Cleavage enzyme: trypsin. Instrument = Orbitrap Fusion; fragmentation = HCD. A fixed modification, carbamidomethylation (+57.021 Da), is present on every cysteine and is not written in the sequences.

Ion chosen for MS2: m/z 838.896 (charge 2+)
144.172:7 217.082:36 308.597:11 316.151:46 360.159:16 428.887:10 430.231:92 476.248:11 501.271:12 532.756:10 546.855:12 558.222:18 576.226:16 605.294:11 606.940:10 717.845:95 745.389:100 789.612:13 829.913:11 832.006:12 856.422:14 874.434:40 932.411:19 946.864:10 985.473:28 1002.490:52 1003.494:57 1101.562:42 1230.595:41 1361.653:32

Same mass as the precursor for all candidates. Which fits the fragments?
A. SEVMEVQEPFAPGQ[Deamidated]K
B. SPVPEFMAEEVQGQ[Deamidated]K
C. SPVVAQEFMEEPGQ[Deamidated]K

Final answer: A, SEVMEVQEPFAPGQ[Deamidated]K. Compare the matched b and y ions: 11 for A, 0 for B and 1 for C.

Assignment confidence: 0.95
Peaks accounted for: {"b2": 217.082, "b3": 316.151, "internal-EVM": 360.159, "y4": 430.231, "y5": 501.271, "b5-H2O": 558.222, "y7": 745.389, "y8-H2O": 856.422, "y8": 874.434, "b8": 932.411, "y9-NH3": 985.473, "y9": 1002.490, "y9 isotope": 1003.494, "y10": 1101.562, "y11": 1230.595, "y12": 1361.653}